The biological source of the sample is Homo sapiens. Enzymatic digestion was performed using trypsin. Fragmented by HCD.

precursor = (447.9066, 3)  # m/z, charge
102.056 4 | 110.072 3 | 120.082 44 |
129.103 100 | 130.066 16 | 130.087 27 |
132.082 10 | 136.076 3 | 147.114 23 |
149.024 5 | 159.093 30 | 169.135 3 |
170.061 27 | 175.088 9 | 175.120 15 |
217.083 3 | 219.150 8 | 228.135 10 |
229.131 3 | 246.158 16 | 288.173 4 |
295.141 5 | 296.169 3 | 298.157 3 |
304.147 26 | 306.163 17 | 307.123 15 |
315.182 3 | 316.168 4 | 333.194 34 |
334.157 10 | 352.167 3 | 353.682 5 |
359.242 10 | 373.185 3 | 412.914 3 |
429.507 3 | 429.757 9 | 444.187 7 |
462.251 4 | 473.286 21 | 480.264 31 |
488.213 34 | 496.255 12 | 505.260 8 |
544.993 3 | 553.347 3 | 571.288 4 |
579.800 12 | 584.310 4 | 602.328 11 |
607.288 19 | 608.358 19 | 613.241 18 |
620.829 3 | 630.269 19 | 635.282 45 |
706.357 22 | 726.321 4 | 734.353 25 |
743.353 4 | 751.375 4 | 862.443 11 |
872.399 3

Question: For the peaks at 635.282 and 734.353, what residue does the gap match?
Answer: The gap amounts to 99.071; the matching residue is valine (V) at residue mass 99.068.

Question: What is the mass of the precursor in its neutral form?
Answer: With 1.00728 as the proton mass, (m/z − 1.00728) × 3 = 1340.698 Da.

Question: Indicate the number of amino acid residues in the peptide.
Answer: The peptide has 10 residues.

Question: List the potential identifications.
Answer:
1) TDRDFVKFWK: 99%

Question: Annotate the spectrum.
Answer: immonium F at 120.08; y1-H2O at 129.10; y1-NH3 at 130.09; y1 at 147.11; immonium W at 159.09; b2 at 217.08; y4-NH3++ at 296.17; internal FW-CO at 306.16; y2-H2O at 315.18; y2-NH3 at 316.17; y2 at 333.19; internal FW at 334.16; b3 at 373.19; y3-H2O at 462.25; y3 at 480.26; b4 at 488.21; b8-H2O++ at 496.26; b8++ at 505.26; a5 at 607.29; y4 at 608.36; y9++ at 620.83; b5 at 635.28; a6 at 706.36; b6 at 734.35; b7 at 862.44
Probably co-isolated: WGRDDIENIAR [z=3] - y1 at 175.12; y2 at 246.16; y3 at 359.24; y4 at 473.29; y5 at 602.33; b5 at 630.27; b6 at 743.35; b7 at 872.40